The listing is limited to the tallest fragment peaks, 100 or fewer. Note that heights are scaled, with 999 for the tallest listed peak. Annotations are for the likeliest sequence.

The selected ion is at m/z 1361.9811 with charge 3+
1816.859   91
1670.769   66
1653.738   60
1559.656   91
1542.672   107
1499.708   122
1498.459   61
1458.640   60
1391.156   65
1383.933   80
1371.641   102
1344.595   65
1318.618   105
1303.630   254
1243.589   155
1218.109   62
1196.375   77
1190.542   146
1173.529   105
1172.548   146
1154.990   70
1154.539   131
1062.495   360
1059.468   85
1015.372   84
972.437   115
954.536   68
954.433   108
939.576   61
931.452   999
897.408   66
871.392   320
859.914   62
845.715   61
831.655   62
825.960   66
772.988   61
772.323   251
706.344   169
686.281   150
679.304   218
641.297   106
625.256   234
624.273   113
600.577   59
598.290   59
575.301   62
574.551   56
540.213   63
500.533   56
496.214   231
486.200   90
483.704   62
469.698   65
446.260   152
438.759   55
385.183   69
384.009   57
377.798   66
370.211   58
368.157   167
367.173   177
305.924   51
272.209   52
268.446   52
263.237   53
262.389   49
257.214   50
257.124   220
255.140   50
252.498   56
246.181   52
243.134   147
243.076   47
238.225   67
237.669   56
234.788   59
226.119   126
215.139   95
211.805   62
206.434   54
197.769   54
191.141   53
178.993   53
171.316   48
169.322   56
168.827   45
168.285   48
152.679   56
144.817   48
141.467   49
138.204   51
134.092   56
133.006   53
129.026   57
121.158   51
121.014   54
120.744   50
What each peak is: {"246.181": "y2", "446.260": "y4", "575.301": "y5", "706.344": "y6", "931.452": "y8", "1062.495": "y9", "1190.542": "y10", "1303.630": "y11", "367.173": "b3", "496.214": "b4", "625.256": "b5", "772.323": "b6", "871.392": "b7", "972.437": "b8", "1059.468": "b9", "1172.548": "b10", "1243.589": "b11", "1371.641": "b12", "1499.708": "b13", "1173.529": "y10-NH3", "1670.769": "y14-NH3", "954.433": "b8-H2O", "1154.539": "b10-H2O", "226.119": "internal PQ", "257.124": "internal QQ", "385.183": "internal QQQ", "486.200": "internal PQME", "686.281": "internal PQMEAE"}
Suggested sequence: TQHEEFVTSLAQQQQQQQQQQQQLQMPQMEAEVK as its M+1 isotope
Estimated probability: 70%
Neutral mass: 4082.921 Da (M+1 peak)

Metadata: Derived from Homo sapiens. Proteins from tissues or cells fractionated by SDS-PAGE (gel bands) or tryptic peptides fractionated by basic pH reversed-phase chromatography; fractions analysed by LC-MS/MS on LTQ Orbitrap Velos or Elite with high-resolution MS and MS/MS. The sample: clinical group: histologically normal; time: fetal; material: testis; extract: basic reversed-phase peptide fractionation; method: basic reversed-phase fractionation, LTQ Orbitrap Elite; fraction: 03. Peptides were generated by digestion with trypsin. These are HCD spectra.